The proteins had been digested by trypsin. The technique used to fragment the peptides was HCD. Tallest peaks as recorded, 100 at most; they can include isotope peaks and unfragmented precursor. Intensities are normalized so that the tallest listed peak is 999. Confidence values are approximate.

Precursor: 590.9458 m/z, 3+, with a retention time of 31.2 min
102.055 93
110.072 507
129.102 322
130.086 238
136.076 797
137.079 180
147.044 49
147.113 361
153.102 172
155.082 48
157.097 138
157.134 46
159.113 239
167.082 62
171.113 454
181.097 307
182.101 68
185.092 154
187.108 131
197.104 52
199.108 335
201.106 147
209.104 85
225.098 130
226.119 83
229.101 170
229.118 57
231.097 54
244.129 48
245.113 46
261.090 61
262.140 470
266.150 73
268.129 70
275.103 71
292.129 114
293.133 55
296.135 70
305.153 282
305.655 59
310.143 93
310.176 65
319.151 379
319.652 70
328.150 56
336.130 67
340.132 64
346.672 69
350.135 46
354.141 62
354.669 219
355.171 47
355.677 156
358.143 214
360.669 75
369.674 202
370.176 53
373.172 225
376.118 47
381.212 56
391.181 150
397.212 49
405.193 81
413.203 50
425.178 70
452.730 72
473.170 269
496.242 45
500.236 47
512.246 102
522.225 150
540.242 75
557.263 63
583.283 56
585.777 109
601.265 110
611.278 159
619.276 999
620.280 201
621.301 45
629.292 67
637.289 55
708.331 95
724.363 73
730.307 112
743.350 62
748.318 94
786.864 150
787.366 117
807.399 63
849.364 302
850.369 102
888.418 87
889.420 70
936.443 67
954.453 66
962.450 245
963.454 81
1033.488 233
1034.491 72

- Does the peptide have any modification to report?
  No reportable modification.

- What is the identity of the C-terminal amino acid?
  Lysine [K].

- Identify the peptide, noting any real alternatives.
  TPSVESHALTEPMEDK
Confidence in the match: 99%
Lower-ranked matches: n/a

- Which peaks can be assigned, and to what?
  - E immonium, 102.06
- H immonium, 110.07
- y1-H2O, 129.10
- y1-NH3, 130.09
- y1, 147.11
- PS-CO internal, 157.10
- SV-CO internal, 159.11
- PS-H2O internal, 167.08
- a2, 171.11
- b2-H2O, 181.10
- b2-H2O M+1, 182.10
- PS internal, 185.09
- SV internal, 187.11
- SH-CO internal, 197.10
- b2, 199.11
- PM-CO internal, 201.11
- HA internal, 209.10
- SH internal, 225.10
- PM internal, 229.10
- VE internal, 229.12
- TE internal, 231.10
- y2-H2O, 244.13
- y2-NH3, 245.11
- ME internal, 261.09
- y2, 262.14
- b3-H2O, 268.13
- SHA internal, 296.14
- y5 2+, 310.14
- TEP internal, 328.15
- ESH-H2O internal, 336.13
- EPM-H2O internal, 340.13
- ESH internal, 354.14
- EPM internal, 358.14
- b7-H2O 2+, 360.67
- b7 2+, 369.67
- b7 2+ M+1, 370.18
- y3-H2O, 373.17
- MED internal, 376.12
- y3, 391.18
- b8 2+, 405.19
- PSVE internal, 413.20
- ESHA internal, 425.18
- b9-H2O 2+, 452.73
- PMED internal, 473.17
- b5-H2O, 496.24
- PSVES internal, 500.24
- y4, 522.23
- y15 3+, 557.26
- y10 2+, 585.78
- y5-H2O, 601.27
- y5, 619.28
- y5 M+1, 620.28
- y11 2+, 629.29
- y6-H2O, 730.31
- y13 2+, 743.35
- y6, 748.32
- y14 2+, 786.86
- y14 2+ M+1, 787.37
- y7, 849.36
- y7 M+1, 850.37
- y8, 962.45
- y8 M+1, 963.45
- y9, 1033.49
- y9 M+1, 1034.49